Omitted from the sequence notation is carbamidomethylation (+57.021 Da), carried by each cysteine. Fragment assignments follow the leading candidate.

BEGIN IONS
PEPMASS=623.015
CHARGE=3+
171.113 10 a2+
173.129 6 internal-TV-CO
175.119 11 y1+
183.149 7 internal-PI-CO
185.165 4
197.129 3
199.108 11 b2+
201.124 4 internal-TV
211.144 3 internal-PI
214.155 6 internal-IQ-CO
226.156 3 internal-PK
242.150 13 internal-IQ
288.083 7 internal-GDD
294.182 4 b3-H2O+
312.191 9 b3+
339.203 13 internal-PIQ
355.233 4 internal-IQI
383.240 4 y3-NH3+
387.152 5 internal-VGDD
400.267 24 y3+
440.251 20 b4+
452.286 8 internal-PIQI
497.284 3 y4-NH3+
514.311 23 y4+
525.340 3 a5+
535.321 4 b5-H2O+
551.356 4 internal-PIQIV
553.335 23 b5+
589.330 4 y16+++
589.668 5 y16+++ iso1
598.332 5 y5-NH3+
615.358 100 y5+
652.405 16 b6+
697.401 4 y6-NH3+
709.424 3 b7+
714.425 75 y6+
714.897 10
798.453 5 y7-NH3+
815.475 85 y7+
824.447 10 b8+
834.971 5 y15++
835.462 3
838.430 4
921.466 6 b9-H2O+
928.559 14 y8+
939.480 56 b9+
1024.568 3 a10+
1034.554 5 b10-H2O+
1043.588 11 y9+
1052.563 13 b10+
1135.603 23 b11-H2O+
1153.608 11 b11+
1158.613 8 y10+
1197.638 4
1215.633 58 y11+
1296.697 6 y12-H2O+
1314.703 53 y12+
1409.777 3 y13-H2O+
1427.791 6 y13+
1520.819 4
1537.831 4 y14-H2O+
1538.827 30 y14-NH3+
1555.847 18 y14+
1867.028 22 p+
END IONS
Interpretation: TPIQIVGDDLTVTNPKR - 95%
Modified residues: none | Share of listed intensity explained: 97% | Cleavages seen: 15 of 16 | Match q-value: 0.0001 | Order not fixed by the main ion series: P15-K16

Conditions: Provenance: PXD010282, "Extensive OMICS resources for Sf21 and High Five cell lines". Organisms in this study: Spodoptera frugiperda and Trichoplusia ni. The digest was prepared with trypsin. Multiply charged fragments may be listed at their singly charged m/z, since the data were charge-deconvoluted.